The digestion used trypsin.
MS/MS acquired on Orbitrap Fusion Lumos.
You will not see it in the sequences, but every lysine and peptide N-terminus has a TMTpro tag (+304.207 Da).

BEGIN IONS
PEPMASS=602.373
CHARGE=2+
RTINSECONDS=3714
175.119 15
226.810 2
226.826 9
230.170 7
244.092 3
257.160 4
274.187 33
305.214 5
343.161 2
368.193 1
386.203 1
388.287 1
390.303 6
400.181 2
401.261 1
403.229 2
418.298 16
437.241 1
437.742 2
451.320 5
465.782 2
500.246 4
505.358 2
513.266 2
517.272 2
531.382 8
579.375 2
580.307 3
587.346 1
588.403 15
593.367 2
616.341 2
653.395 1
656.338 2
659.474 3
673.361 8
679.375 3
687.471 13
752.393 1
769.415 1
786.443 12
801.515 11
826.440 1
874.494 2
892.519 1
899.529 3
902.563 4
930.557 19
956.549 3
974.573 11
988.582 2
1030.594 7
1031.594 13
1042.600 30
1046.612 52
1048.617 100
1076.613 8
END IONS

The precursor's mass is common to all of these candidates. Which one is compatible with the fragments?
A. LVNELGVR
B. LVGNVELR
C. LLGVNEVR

(C)

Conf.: 99%
Labelled peaks: 175.119 (y1), 257.160 (y2-NH3), 274.187 (y2), 305.214 (intact tag), 343.161 (int. VNE), 386.203 (y3-NH3), 390.303 (a1), 400.181 (int. GVNE), 403.229 (y3), 418.298 (b1), 500.246 (y4-NH3), 517.272 (y4), 531.382 (b2), 588.403 (b3), 593.367 (precursor-H2O 2+), 616.341 (y5), 656.338 (y6-NH3), 659.474 (a4), 673.361 (y6), 687.471 (b4), 769.415 (y7-NH3), 786.443 (y7), 801.515 (b5), 902.563 (a6), 930.557 (b6)